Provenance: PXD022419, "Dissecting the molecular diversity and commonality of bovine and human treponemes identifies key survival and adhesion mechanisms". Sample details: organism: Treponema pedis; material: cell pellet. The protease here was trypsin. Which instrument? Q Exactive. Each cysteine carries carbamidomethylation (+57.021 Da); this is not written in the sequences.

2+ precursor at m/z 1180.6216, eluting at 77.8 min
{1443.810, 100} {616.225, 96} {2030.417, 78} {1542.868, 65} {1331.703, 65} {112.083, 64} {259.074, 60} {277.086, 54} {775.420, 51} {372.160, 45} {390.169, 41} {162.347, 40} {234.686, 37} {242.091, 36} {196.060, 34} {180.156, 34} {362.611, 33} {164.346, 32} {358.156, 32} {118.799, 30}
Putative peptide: EM[+15.9949]LEDIAVLTGGQVISEELGLK
Probability: 60%
Fragment ions:
b2-18: 259.074
b2: 277.086
b3-18: 372.160
b3: 390.169
b5-18: 616.225
y7: 775.420
y14: 1443.810
y15: 1542.868